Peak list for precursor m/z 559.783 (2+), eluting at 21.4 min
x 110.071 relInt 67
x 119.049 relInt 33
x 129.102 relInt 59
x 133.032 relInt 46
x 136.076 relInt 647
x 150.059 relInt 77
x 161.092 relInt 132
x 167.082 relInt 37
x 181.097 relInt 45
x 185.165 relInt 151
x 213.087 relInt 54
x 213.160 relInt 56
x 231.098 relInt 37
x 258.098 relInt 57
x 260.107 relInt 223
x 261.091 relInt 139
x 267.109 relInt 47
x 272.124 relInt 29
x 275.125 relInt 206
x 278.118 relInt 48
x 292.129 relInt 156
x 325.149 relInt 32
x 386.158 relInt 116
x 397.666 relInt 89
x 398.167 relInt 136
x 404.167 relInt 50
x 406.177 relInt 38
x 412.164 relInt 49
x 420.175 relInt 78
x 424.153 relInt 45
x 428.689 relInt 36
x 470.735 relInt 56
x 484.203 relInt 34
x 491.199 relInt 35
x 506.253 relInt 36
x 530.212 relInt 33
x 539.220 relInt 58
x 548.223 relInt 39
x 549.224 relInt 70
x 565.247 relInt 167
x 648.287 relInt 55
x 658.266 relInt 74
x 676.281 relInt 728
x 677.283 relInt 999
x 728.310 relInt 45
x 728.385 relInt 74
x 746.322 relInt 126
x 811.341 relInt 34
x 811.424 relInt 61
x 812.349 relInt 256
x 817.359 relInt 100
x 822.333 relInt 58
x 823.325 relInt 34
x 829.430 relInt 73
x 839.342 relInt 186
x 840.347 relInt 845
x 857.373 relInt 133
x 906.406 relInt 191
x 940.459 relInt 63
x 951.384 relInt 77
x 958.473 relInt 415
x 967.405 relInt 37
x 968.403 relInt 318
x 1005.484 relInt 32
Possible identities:
* IVKEEETEAA (prob. 0.99)
PTMs: none; Formula: C47H79N11O20; Theoretical neutral mass: 1117.5503 Da; Bond coverage: 5 of 9; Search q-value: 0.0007; Protein match: Transcription intermediary factor 1-beta (TRIM28, Q13263); Location: 552-561; Measured neutral mass: 1117.551 Da; Order not fixed by the main ion series: K3-E6
Assigned peaks:
- y2, 161.092
- a2, 185.165
- b2, 213.160
- y3-H2O, 272.124
- b8-H2O++, 470.735
- b9-H2O++, 506.253
- b6, 728.385
- b7-H2O, 811.424
- b7, 829.430
- y8, 906.406
- b8-H2O, 940.459
- b8, 958.473
- y9, 1005.484
Looks chimeric with: HHESGQYQM (2+, m/z 558.73): y1 150.059, b2 275.125, y2 278.118, b3 404.167, b4 491.199, b5 548.223, b6 676.281, b7 839.342, b8 967.405

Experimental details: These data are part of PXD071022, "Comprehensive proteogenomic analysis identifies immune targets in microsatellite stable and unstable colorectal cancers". The sample under study is from Homo sapiens. Sample conditions: material: primary tumor tissue (colon); clinical group: colorectal adenocarcinoma; extract: HLA class I peptides (W6/32 immunoprecipitation). Was there a digestion step? No, the peptides were measured without protease treatment. MS used: Orbitrap Ascend.